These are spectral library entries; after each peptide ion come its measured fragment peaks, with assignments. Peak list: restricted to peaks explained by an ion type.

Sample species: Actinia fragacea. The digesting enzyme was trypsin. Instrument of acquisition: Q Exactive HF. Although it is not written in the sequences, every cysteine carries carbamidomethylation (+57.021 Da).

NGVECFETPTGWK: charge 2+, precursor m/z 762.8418
• 120.080 (3992) <imm. F>
• 129.102 (2444) <y(1)-18>
• 147.112 (2015) <y(1)>
• 157.096 (1888) <internal GV>
• 159.090 (1465) <imm. W>
• 172.071 (9297) <b(2)>
• 254.112 (2067) <b(3)-17>
• 271.139 (6768) <b(3)>
• 390.211 (3098) <y(3)>
• 400.182 (1833) <b(4)>
• 588.311 (9438) <y(5)>
• 689.355 (4697) <y(6)>
• 818.401 (2988) <y(7)>
• 965.464 (5820) <y(8)>
• 1125.491 (6255) <y(9)>
• 1236.521 (2952) <y(10)-18>
• 1254.536 (10000) <y(10)>
Assignment confidence: 0.99

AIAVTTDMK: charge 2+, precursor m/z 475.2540
• 104.053 (883) <imm. M>
• 129.102 (4656) <y(1)-18>
• 130.086 (1278) <y(1)-17>
• 147.112 (2964) <y(1)>
• 157.133 (10000) <a(2)>
• 185.127 (3630) <b(2)>
• 256.164 (1340) <b(3)>
• 278.152 (2971) <y(2)>
• 318.128 (1198) <internal TTD>
• 494.223 (1198) <y(4)>
• 595.271 (2244) <y(5)>
• 694.340 (1077) <y(6)>
• 765.378 (6167) <y(7)>
Assignment confidence: 0.99